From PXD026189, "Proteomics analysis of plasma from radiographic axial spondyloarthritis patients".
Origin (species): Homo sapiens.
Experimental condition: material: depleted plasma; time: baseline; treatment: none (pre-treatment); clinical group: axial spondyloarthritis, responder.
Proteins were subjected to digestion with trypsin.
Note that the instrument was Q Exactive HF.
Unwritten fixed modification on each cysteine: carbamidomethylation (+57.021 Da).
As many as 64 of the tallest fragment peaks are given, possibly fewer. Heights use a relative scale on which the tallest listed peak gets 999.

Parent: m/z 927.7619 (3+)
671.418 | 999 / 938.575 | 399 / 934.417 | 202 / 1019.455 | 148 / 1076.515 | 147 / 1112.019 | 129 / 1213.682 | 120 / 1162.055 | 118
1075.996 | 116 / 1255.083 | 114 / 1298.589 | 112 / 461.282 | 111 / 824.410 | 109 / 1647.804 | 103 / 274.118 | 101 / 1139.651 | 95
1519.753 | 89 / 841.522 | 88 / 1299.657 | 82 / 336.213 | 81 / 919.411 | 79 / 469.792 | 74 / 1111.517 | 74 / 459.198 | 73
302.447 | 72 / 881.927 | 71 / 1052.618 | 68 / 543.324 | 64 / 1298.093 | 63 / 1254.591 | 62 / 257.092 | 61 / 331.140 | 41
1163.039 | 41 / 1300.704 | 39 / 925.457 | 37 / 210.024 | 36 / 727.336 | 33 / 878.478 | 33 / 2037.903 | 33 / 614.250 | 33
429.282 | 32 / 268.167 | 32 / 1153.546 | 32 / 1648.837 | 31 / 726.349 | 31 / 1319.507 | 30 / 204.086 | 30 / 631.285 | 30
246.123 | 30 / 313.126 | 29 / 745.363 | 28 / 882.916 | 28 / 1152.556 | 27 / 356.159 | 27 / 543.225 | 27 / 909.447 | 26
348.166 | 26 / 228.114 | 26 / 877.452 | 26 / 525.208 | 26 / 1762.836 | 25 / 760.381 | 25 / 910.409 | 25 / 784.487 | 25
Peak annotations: 461.282 y4 | 671.418 y6 | 336.213 y6++ | 841.522 y8 | 938.575 y9 | 469.792 y9++ | 1052.618 y10 | 1139.651 y11 | 1519.753 y14 | 760.381 y14++ | 1647.804 y16 | 824.410 y16++ | 1762.836 y17 | 881.927 y17++ | 2037.903 y19 | 1019.455 y19++ | 1075.996 y20++ | 1111.517 y21++ | 1162.055 y22++ | 1254.591 y24++ | 1298.093 y25++ | 274.118 b2 | 331.140 b3 | 459.198 b4 | 631.285 b6 | 313.126 b3-H2O | 543.225 b5-NH3 | 614.250 b6-NH3 | 726.349 b7-H2O | 727.336 b7-NH3 | 246.123 a2 | 268.167 internal PGI | 1112.019 y21++ isotope | 1255.083 y24++ isotope | 1298.589 y25++ isotope
Proposed sequence: WSGQTAICDN(deam)GAGYCSNPGIPIGTRK
Chance of being right: 99%
Next best: none found
PTMs: deamidation on N10
Theoretical neutral mass: 2780.2646 Da
Share of listed intensity explained: 72%
Bond coverage: 16 of 25
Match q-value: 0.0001
Protein match: Complement factor B (CFB, P00751)
Position in protein: 151-176
Protein's organism: Homo sapiens
Neutral mass: 2780.264 Da